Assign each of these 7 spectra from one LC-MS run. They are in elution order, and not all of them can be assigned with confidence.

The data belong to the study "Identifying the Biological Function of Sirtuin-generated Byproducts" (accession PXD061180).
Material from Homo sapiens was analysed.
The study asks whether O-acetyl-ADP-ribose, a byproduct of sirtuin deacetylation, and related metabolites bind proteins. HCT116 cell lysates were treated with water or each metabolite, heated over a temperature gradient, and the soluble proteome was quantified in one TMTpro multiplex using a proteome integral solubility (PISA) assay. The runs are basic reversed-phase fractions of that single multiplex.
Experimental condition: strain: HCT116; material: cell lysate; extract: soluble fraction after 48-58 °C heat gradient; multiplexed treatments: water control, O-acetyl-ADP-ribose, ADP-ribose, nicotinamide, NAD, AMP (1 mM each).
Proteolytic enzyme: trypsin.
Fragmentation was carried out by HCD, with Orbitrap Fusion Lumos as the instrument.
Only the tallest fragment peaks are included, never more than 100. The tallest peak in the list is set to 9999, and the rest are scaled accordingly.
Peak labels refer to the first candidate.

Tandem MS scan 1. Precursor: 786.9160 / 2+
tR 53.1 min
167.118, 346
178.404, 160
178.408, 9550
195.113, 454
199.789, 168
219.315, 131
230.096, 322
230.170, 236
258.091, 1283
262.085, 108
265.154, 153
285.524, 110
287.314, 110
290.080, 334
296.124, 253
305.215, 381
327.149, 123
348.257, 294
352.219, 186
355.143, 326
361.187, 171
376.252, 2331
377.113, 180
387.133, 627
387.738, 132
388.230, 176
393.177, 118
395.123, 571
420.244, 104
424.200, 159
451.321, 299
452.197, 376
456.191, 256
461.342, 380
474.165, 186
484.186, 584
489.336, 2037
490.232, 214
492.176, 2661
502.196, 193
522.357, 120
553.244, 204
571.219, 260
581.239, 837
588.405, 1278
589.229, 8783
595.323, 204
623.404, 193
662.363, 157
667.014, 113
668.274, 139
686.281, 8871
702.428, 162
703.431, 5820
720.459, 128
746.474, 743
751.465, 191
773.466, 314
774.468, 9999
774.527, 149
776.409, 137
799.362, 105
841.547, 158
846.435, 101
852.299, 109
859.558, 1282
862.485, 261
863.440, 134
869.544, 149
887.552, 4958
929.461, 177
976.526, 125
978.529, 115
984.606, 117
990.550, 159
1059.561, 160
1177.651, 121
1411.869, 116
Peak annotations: 395.123: y3 +C[+57.0215]ES, 492.176: y4 +P, 589.229: y5 +P, 686.281: y6 +P, 799.362: y7 +L, 376.252: b1 +[+304.2071]-A, 489.336: b2 +I, 588.405: b3 +V, 703.431: b4 +D, 774.468: b5 +A, 887.552: b6 +L, 984.606: b7 +P, 377.113: y3-H2O, 474.165: y4-H2O, 571.219: y5-H2O, 668.274: y6-H2O, 869.544: b6-H2O, 348.257: a1, 461.342: a2, 746.474: a5, 859.558: a6, 167.118: int(PP-CO), 195.113: int(PP), 230.096: int(PC[+57.0215]-CO), 258.091: int(PC[+57.0215]), 262.085: int(C[+57.0215]E-CO), 290.080: int(C[+57.0215]E), 355.143: int(PPC[+57.0215]), 387.133: int(PC[+57.0215]E), 452.197: int(PPPC[+57.0215]), 484.186: int(PPC[+57.0215]E), 581.239: int(PPPC[+57.0215]E), 305.215: tag ion
Peptide call: [+304.2071]-AIVDALPPPC[+57.0215]ES (near certain, 99%)

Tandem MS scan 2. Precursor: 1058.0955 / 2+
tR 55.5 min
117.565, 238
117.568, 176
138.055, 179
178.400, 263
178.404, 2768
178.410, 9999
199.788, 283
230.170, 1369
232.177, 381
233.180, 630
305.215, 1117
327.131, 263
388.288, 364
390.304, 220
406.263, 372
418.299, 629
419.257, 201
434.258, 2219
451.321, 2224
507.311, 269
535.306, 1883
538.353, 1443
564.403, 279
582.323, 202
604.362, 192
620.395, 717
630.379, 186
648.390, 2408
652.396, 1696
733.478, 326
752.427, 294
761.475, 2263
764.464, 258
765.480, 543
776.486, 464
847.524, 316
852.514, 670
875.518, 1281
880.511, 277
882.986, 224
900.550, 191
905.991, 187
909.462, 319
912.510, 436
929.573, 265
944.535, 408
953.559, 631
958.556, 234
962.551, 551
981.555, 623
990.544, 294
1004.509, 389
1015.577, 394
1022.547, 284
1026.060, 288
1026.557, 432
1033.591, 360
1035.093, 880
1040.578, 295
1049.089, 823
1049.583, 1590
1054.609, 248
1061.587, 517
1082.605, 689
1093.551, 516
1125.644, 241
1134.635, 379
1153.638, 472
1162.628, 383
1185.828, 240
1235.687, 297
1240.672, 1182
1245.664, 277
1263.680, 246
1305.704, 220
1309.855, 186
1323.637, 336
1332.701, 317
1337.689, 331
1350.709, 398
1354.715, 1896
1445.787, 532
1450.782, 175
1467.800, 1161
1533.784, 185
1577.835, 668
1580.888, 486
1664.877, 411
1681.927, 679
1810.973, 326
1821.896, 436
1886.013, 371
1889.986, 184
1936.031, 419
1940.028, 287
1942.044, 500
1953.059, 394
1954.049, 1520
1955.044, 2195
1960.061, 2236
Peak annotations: 451.321: y1 +K[+304.2071], 538.353: y2 +S, 652.396: y3 +N, 765.480: y4 +L, 852.514: y5 +S, 981.555: y6 +T[+27.9949], 1082.605: y7 +T, 1153.638: y8 +A, 1240.672: y9 +S, 1354.715: y10 +N, 1467.800: y11 +L, 1580.888: y12 +L, 1681.927: y13 +T, 434.258: b1 +[+304.2071]-E, 535.306: b2 +T, 648.390: b3 +L, 761.475: b4 +L, 875.518: b5 +N, 962.551: b6 +S, 1033.591: b7 +A, 1134.635: b8 +T, 1263.680: b9 +T[+27.9949], 1350.709: b10 +S, 1577.835: b12 +LN, 1664.877: b13 +S, 1337.689: y10-NH3, 1450.782: y11-NH3, 630.379: b3-H2O, 944.535: b6-H2O, 1015.577: b7-H2O, 1245.664: b9-H2O, 1332.701: b10-H2O, 1445.787: b11-H2O, 406.263: a1, 507.311: a2, 620.395: a3, 733.478: a4, 847.524: a5, 1235.687: a9, 1049.089: parent-H2O 2+, 1049.583: parent-NH3 2+, 305.215: tag ion
Peptide call: [+304.2071]-ETLLNSATT[+27.9949]SLNSK[+304.2071] (toss-up, 45%); or [+304.2071]-ETLLNSAT[+27.9949]TSLNSK[+304.2071] (toss-up, 40%)

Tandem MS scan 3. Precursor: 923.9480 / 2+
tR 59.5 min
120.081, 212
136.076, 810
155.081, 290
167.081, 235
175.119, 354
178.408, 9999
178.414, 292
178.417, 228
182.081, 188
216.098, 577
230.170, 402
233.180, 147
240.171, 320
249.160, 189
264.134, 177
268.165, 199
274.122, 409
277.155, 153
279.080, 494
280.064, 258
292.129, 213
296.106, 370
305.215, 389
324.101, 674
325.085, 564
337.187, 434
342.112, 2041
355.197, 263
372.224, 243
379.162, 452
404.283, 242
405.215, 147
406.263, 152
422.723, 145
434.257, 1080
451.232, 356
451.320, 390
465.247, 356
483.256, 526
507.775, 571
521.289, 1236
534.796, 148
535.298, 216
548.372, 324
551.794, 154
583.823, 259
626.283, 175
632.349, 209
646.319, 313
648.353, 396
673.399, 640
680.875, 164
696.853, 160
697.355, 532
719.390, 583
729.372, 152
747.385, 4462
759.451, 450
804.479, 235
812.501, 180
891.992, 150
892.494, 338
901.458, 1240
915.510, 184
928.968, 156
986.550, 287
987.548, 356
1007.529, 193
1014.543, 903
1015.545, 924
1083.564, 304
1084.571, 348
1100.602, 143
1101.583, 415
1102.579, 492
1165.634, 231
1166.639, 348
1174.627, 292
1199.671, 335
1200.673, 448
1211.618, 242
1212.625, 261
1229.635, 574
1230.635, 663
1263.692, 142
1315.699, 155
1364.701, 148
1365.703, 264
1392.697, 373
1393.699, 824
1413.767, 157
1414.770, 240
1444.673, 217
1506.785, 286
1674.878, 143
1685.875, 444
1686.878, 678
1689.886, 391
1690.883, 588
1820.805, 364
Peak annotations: 182.081: y1 +Y, 342.112: y2 +C[+57.0215], 434.257: b1 +[+304.2071]-E, 521.289: b2 +S, 747.385: b4 +PE, 901.458: b6 +PG, 1014.543: b7 +L, 1101.583: b8 +S, 1229.635: b9 +Q, 1392.697: b10 +Y, 324.101: y2-H2O, 729.372: b4-H2O, 1083.564: b8-H2O, 1211.618: b9-H2O, 406.263: a1, 719.390: a4, 986.550: a7, 1364.701: a10, 268.165: int(PGL), 355.197: int(PGLS), 379.162: int(SQY), 405.215: int(QYI), 483.256: int(PGLSQ), 646.319: int(PGLSQY), 136.076: immonium Y, 305.215: tag ion, 987.548: a7 isotope, 1015.545: b7 isotope, 1084.571: b8-H2O isotope, 1102.579: b8 isotope, 1212.625: b9-H2O isotope, 1230.635: b9 isotope
Peptide call: [+304.2071]-ESPEPGLSQYIC[+57.0215]Y (near certain, 99%)

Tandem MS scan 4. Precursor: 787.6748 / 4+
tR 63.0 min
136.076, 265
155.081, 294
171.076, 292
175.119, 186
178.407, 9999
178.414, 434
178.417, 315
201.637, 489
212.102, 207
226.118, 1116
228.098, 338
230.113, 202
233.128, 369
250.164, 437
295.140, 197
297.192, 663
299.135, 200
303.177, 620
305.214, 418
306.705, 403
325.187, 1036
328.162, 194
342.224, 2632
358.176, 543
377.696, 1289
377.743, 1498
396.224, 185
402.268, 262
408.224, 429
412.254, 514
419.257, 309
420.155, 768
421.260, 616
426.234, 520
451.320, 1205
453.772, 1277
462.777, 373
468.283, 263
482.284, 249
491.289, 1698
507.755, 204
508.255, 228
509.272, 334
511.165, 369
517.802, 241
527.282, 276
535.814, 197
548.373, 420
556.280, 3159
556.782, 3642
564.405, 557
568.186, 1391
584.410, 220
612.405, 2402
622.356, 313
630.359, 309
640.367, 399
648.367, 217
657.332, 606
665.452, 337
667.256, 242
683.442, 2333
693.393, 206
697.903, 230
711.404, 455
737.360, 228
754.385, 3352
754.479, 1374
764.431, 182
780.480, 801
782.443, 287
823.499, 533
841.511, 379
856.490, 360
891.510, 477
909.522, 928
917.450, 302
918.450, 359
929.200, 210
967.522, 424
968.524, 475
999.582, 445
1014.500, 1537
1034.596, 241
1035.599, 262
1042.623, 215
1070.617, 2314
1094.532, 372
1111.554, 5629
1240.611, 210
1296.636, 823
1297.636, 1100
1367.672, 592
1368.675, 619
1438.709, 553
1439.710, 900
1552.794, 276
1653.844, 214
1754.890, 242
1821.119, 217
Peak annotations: 175.119: y1 +R, 303.177: y2 +Q, 657.332: y5 +PQE, 754.385: y6 +P, 377.696: y6 2+, 917.450: y7 +Y, 1014.500: y8 +P, 507.755: y8 2+, 1111.554: y9 +P, 556.280: y9 2+, 1296.636: y11 +GQ, 1367.672: y12 +A, 1438.709: y13 +A, 402.268: b1 +[+304.2071]-P, 612.405: b3 +PL, 683.442: b4 +A, 754.479: b5 +A, 841.511: b6 +S, 999.582: b8 +TG, 1070.617: b9 +A, 737.360: y6-NH3, 1094.532: y9-NH3, 823.499: b6-H2O, 584.410: a3, 1042.623: a9, 212.102: int(AAS-H2O), 226.118: int(GAP), 230.113: int(AAS), 325.187: int(PGAV), 328.162: int(AAGQ), 358.176: int(PPY), 426.234: int(PGAVT), 527.282: int(PGAVTT), 136.076: immonium Y, 305.214: tag ion, 508.255: y8 2+ isotope, 556.782: y9 2+ isotope, 1297.636: y11 isotope, 1368.675: y12 isotope, 1439.710: y13 isotope
Peptide call: [+304.2071]-PPLAASTGAPGAVTTLAAGQPPYPPQEQR (near certain, 99%)

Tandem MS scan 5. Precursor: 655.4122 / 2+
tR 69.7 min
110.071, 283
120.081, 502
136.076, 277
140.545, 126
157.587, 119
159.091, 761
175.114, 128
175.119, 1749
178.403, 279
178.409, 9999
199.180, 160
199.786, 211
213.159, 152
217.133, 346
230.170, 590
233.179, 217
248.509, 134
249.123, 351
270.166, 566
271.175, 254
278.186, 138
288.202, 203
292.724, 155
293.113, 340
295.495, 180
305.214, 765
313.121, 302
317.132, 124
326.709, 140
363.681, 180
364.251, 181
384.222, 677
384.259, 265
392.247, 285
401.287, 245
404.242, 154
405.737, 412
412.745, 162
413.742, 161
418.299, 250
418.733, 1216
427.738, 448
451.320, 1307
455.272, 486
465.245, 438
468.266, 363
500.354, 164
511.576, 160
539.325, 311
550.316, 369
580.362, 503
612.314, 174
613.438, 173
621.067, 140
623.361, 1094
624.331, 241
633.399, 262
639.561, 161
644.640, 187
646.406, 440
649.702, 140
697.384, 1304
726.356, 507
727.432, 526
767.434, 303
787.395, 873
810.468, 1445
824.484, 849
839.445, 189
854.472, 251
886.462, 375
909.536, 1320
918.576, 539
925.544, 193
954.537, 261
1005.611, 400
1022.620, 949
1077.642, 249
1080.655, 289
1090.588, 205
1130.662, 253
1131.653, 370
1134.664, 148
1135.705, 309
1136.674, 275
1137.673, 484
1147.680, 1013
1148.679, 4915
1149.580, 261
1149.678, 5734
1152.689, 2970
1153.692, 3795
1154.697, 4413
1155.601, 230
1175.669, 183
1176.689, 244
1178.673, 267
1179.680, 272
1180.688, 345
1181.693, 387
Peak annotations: 175.119: y1 +R, 288.202: y2 +I, 401.287: y3 +L, 500.354: y4 +V, 613.438: y5 +I, 918.576: y8 +GTF, 392.247: b1 +[+304.2071]-S, 550.316: b3 +GT, 697.384: b4 +F, 810.468: b5 +I, 909.536: b6 +V, 1022.620: b7 +L, 1135.705: b8 +I, 271.175: y2-NH3, 384.259: y3-NH3, 364.251: a1, 646.406: parent-H2O 2+, 120.081: immonium F, 305.214: tag ion
Peptide call: [+304.2071]-SGTFIVLIR (near certain, 99%)

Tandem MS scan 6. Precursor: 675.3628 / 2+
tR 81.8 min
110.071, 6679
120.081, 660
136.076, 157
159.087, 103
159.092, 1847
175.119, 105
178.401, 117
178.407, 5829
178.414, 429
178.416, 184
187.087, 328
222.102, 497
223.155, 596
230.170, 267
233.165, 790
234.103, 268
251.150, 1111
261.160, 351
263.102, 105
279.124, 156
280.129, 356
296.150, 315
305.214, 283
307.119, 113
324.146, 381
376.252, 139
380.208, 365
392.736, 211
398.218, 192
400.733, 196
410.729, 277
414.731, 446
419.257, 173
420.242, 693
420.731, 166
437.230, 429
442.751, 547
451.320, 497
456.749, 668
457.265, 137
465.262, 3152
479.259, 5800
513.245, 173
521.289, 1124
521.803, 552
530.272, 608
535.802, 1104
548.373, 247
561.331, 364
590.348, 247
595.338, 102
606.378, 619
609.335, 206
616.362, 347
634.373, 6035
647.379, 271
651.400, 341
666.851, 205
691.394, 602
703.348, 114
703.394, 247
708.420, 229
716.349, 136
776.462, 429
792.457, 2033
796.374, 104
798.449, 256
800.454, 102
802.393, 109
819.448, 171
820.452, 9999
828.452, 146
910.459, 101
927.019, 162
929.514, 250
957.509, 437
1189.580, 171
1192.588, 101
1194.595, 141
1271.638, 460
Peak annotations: 280.129: y2 +FN, 530.272: y4 +HL, 716.349: y5 +W, 420.242: b1 +[+304.2071]-D, 521.289: b2 +T, 634.373: b3 +L, 820.452: b4 +W, 957.509: b5 +H, 479.259: b5 2+, 535.802: b6 2+ +L, 609.335: b7 2+ +F, 263.102: y2-NH3, 513.245: y4-NH3, 616.362: b3-H2O, 606.378: a3, 792.457: a4, 929.514: a5, 666.851: parent-NH3 2+, 223.155: int(HL-CO), 233.165: int(LF-CO), 251.150: int(HL), 261.160: int(LF), 296.150: int(WH-CO), 324.146: int(WH), 398.218: int(HLF), 437.230: int(LWH), 110.071: immonium H, 120.081: immonium F, 159.092: immonium W, 305.214: tag ion
Peptide call: [+304.2071]-DTLWHLFN (near certain, 99%)

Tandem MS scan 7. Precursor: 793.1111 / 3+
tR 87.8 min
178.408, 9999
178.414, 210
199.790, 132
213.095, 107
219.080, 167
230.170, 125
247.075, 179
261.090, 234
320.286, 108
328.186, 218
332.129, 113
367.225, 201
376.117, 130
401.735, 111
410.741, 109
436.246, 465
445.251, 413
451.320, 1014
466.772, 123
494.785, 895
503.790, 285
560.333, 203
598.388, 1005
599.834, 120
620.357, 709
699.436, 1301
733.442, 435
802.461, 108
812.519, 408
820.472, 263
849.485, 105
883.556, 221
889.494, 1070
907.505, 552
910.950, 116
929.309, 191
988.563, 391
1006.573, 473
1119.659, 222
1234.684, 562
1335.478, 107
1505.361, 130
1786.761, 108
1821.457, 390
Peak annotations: 451.320: y1 +K[+304.2071], 598.388: y2 +F, 699.436: y3 +T, 812.519: y4 +I, 883.556: y5 +A, 620.357: b3 +[+304.2071]-SID, 733.442: b4 +I, 820.472: b5 +S, 907.505: b6 +S, 1006.573: b7 +V, 1119.659: b8 +L, 1234.684: b9 +D, 802.461: b5-H2O, 889.494: b6-H2O, 988.563: b7-H2O, 328.186: int(VLD), 332.129: int(MEA), 376.117: int(DME)
Peptide call: [+304.2071]-SIDISSVLDMEAITFK[+304.2071] (near certain, 99%)